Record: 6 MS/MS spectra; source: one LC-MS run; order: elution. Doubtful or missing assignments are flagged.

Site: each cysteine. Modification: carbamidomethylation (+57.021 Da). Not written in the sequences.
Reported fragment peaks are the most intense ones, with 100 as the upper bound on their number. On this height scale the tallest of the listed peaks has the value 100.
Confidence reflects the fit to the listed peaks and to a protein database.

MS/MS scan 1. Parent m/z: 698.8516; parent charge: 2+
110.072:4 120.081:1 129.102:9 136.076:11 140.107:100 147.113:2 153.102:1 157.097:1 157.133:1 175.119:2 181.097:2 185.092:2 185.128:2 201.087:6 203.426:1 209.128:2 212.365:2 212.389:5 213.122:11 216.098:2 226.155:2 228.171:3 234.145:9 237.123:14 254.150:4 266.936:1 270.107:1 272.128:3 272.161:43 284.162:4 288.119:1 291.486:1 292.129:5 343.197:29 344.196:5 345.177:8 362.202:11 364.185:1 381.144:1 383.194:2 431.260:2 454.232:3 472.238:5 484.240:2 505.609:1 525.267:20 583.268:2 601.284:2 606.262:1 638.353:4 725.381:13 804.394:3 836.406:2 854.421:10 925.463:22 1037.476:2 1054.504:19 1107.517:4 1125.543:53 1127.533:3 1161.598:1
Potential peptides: {"SK[+56.0262]AEAESLYQSK": "90%"}
Molecular formula: C60H97N15O23
Backbone bonds with an ion: 10 of 11
Neutral mass: 1395.689 Da
Stretches of unproven order: S1-K2
Fragment ions:
mz,ion
1125.543,y(10)
272.161,b(2)
343.197,b(3)
925.463,y(8)
525.267,y(4)
1054.504,y(9)
725.381,y(6)
136.076,imm. Y
362.202,y(3)
854.421,y(7)
129.102,y(1)-H2O
234.145,y(2)
345.177,y(3)-NH3
201.087,int(AE)
472.238,b(4)
292.129,int(YQ)
344.196,y(3)-H2O
254.150,b(2)-H2O
638.353,y(5)
454.232,b(4)-H2O
147.113,y(1)
216.098,int(QS)
1037.476,y(9)-NH3
364.185,int(SLY)
288.119,int(AES)
270.107,int(AES-H2O)

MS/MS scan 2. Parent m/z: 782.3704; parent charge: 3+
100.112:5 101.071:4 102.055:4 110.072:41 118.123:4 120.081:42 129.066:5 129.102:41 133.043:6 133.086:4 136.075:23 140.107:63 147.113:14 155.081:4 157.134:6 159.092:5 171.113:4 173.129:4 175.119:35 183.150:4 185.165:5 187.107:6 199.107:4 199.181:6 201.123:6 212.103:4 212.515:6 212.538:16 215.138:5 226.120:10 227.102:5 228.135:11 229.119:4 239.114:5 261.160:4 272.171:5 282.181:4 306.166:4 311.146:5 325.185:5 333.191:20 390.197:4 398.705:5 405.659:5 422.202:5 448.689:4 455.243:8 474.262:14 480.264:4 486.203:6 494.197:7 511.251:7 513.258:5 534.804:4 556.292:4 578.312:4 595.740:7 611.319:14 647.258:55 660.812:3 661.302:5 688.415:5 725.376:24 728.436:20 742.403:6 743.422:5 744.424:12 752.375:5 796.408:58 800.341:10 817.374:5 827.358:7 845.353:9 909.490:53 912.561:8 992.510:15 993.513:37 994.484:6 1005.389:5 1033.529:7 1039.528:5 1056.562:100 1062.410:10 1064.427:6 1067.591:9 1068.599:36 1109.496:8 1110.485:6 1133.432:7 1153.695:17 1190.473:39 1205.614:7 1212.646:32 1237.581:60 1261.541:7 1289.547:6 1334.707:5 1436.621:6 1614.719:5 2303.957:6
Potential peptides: {"RECSNPTCGAGVFLANHK[+56.0262]DR": "90%"}
Molecular formula: C96H153N33O32S2
Backbone bonds with an ion: 13 of 19
Neutral mass: 2344.089 Da
Stretches of unproven order: R1-N5, P6-T7, K18-D19
Fragment ions:
mz,ion
1056.562,y(8)
796.408,y(6)
647.258,b(5)
909.490,y(7)
120.081,imm. F
110.072,imm. H
1190.473,b(11)
175.119,y(1)
1212.646,y(10)
725.376,y(5)
474.262,y(3)
611.319,y(4)
228.135,int(AGV)
1062.410,b(9)
845.353,b(7)
455.243,y(7) 2+
494.197,b(8)-H2O 2+
1261.541,a(12)
595.740,b(11) 2+
1133.432,b(10)
827.358,b(7)-H2O
1289.547,b(12)
133.043,imm. C(cam)
1436.621,b(13)
129.066,int(GA)
1005.389,b(8)
1039.528,y(8)-NH3
398.705,y(6) 2+
199.107,int(PT)
101.071,int(GA-CO)
578.312,y(9) 2+
171.113,int(PT-CO)
212.103,int(NP)
306.166,y(4) 2+
261.160,int(FL)
102.055,imm. E
390.197,y(6)-NH3 2+

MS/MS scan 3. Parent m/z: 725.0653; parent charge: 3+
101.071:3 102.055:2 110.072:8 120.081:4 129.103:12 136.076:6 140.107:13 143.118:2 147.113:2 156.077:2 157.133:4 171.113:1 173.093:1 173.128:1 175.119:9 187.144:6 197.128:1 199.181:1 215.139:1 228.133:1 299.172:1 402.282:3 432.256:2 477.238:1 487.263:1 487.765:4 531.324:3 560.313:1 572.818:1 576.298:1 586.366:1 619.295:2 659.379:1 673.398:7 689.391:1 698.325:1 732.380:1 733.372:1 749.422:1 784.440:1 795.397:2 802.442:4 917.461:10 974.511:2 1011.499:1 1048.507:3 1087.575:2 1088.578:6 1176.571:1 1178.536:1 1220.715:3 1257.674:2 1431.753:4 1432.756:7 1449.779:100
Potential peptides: {"TAAHTHIK[+56.0262]GLGLDESGVAK[+56.0262]R": "90%"}
Molecular formula: C94H157N29O30
Backbone bonds with an ion: 11 of 19
Neutral mass: 2172.174 Da
Stretches of unproven order: T1-A2, A3-H6, G11-L12, G16-K19
Fragment ions:
mz,ion
917.461,y(8)
175.119,y(1)
110.072,imm. H
673.398,y(6)
802.442,y(7)
1257.674,y(12)
102.055,imm. E
1087.575,y(10)
619.295,b(6)
487.263,b(9) 2+
586.366,y(5)
732.380,b(7)
173.093,b(2)

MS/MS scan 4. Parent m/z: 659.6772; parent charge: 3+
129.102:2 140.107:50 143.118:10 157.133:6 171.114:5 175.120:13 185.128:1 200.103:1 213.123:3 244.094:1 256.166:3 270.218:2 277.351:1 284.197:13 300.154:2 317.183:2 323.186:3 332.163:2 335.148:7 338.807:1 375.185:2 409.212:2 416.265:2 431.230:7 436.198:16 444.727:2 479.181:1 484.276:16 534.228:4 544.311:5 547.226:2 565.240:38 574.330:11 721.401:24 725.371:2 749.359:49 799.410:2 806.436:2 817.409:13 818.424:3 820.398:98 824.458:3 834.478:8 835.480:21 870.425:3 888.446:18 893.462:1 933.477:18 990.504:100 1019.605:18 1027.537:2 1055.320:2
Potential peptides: {"VK[+56.0262]M[+15.9949]LTGDAVGIAK[+56.0262]ETCR": "90%"}
Molecular formula: C83H145N23O28S2
Backbone bonds with an ion: 14 of 16
Neutral mass: 1976.010 Da
Stretches of unproven order: V1-K2, G6-D7
Fragment ions:
mz,ion
990.504,y(8)
820.398,y(6)
749.359,y(5)
565.240,y(4)
888.446,b(8)
933.477,y(7)
436.198,y(3)
175.120,y(1)
817.409,b(7)
284.197,b(2)
143.118,int(AV-CO)
335.148,y(2)
431.230,b(3)
157.133,int(IA-CO)
544.311,b(4)
171.114,int(AV)
256.166,int(AK[+56.0262])
323.186,b(5) 2+
870.425,b(8)-H2O
332.163,int(K[+56.0262]M[+15.9949])
547.226,y(4)-H2O
409.212,b(7) 2+
799.410,b(7)-H2O
375.185,y(5) 2+
444.727,b(8) 2+
185.128,int(IA)
244.094,int(GDA)

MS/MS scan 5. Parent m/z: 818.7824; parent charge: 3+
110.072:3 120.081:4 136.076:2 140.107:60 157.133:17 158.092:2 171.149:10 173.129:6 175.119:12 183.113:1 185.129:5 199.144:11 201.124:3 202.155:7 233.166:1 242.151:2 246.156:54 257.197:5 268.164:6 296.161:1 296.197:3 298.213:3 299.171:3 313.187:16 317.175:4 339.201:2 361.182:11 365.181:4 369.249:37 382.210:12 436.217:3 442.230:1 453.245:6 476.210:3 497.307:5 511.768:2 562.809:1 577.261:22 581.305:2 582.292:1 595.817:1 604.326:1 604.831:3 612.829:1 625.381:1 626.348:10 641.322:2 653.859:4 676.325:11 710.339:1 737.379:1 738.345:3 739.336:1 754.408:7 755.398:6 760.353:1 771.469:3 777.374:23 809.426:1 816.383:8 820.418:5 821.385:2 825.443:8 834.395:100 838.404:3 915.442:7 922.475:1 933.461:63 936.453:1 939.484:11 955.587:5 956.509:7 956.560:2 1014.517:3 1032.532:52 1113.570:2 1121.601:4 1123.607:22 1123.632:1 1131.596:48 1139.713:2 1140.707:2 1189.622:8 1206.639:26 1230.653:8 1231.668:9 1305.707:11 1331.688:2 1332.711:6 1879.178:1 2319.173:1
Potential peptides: {"ALK[+56.0262]QEGAANK[+56.0262]TVVVVGTVTDDAR": "90%"}
Molecular formula: C105H180N30O37
Backbone bonds with an ion: 20 of 22
Neutral mass: 2453.325 Da
Stretches of unproven order: A1-L2, G6-A7
Fragment ions:
mz,ion
834.395,y(8)
933.461,y(9)
246.156,y(2)
1032.532,y(10)
1131.596,y(11)
369.249,b(3)
1206.639,b(11)-H2O
777.374,y(7)
577.261,y(5)
1123.607,b(10)
157.133,a(2)
313.187,int(K[+56.0262]Q)
175.119,y(1)
361.182,y(3)
1305.707,b(12)-H2O
939.484,b(9)
676.325,y(6)
199.144,int(VV)
626.348,b(5)
171.149,int(VV-CO)
825.443,b(8)
1230.653,y(12)
816.383,y(8)-H2O
915.442,y(9)-H2O
754.408,b(7)
173.129,int(TV-CO)
497.307,b(4)
185.129,b(2)
653.859,b(12)-NH3 2+
201.124,int(TV)
299.171,int(NK[+56.0262])
476.210,y(4)
1014.517,y(10)-H2O
298.213,int(LK[+56.0262])
158.092,y(1)-NH3
442.230,int(K[+56.0262]QE)
737.379,b(7)-NH3
183.113,int(TV-H2O)
760.353,y(7)-NH3
604.326,b(11)-NH3 2+
612.829,b(11) 2+

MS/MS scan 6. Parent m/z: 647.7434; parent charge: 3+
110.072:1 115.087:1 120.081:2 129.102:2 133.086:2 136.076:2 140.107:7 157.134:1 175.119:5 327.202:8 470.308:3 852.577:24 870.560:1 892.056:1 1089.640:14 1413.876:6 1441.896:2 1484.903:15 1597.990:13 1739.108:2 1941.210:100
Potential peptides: {"AAK[+56.0262]IAPRPLDLLRPVVR": "40%"}
Neutral mass: 1940.208 Da
Fragment ions:
mz,ion
1941.210,precursor
852.577,y(7)
1484.903,y(13)-NH3
1089.640,b(10)
1597.990,y(14)-NH3
327.202,b(3)
1413.876,y(12)-NH3
175.119,y(1)
470.308,y(4)
115.087,a(2)

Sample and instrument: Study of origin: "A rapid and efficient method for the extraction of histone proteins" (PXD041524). Source species: Saccharomyces cerevisiae. Digestion enzyme: trypsin. Instrument of acquisition: Q Exactive HF.